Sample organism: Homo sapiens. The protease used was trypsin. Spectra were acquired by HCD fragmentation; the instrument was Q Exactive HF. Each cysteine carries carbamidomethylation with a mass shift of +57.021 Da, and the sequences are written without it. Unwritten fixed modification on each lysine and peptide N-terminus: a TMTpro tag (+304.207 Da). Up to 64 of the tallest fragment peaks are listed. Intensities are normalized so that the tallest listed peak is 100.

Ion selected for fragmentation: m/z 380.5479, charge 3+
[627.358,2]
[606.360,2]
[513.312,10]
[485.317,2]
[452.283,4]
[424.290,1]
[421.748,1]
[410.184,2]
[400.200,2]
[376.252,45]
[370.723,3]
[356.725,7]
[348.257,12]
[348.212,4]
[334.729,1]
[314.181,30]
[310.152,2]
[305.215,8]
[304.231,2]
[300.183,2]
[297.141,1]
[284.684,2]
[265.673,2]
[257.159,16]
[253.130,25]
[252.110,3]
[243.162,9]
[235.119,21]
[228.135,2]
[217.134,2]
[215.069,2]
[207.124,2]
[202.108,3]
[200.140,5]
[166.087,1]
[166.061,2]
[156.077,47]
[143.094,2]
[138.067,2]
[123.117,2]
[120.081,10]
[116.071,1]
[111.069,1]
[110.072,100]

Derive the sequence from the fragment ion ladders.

The precursor has m/z 380.5479 and charge 3+, which gives a neutral mass of 1138.622 Da.

y series, C-terminal residue first, counted from water plus a proton (19.018):
y1 156.077: +137.059 = H
y2 253.130: +97.053 = P
y3 400.200: +147.070 = F
Going from the last y ion to the whole peptide (MH+): 739.43 = an unassigned stretch

b series, read from the N-terminus, starting from a proton (1.007):
b1 376.252: +375.245 = A with the terminal +304.21
b2 513.312: +137.060 = H
b3 627.358: +114.046 = N

From b 627.358, y 400.200 and the neutral mass: 113.08 = L/I

The matching peptide is AHNIFPH; 1138.621 Da is its calculated mass. The masses do not tell L from I, so that choice is not read from the ladders.

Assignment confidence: fairly high
Fragment ions: imm H (110.07) | imm F (120.08) | y1-H2O (138.07) | y1 (156.08) | internal NI-CO (200.14) | internal NI (228.14) | y2-H2O (235.12) | internal HN (252.11) | y2 (253.13) | b2++ (257.16) | cleaved tag (305.22) | b3++ (314.18) | a1 (348.26) | b4++ (370.72) | b1 (376.25) | y3 (400.20) | a2 (485.32) | b2 (513.31) | b3 (627.36)